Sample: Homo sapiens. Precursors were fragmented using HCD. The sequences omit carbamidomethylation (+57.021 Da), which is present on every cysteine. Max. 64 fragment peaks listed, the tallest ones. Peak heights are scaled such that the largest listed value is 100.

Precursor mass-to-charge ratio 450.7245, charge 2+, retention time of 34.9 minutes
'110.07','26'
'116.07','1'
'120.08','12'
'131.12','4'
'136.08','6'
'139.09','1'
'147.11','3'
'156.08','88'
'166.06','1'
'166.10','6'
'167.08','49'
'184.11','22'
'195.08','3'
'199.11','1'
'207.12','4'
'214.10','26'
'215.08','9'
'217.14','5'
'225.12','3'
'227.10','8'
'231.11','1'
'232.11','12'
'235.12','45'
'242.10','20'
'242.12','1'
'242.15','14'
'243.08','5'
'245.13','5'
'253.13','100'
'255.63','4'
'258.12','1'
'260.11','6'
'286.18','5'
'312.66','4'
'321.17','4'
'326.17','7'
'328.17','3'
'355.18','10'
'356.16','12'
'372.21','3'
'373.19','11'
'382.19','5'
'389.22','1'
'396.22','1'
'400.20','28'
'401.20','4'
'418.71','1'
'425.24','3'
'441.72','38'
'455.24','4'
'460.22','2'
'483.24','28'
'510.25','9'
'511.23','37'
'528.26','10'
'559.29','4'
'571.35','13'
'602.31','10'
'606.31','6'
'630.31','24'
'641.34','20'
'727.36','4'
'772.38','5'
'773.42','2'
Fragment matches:
156.08 y1 +H
253.13 y2 +P
400.20 y3 +F
528.26 y4 +Q
641.34 y5 +L
321.17 y5(2+)
772.38 y6 +M
260.11 b2 +QM
373.19 b3 +L
235.12 y2-H2O
382.19 y3-H2O
510.25 y4-H2O
511.23 y4-NH3
312.66 y5-NH3(2+)
242.10 b2-H2O
243.08 b2-NH3
355.18 b3-H2O
356.16 b3-NH3
483.24 b4-H2O
630.31 b5-H2O
727.36 b6-H2O
232.11 a2
441.72 prec-H2O(2+)
217.14 internal FP-CO
242.15 internal LQ
245.13 internal FP
389.22 internal LQF
110.07 imm. H
120.08 imm. F
Matches:
  QMLQFPH - very strong
Error: +2.3 ppm
Matched intensity: 72%
Protein match: G protein-coupled receptor kinase 6 (GRK6, P43250)
Position in protein: 32-38
Species: Homo sapiens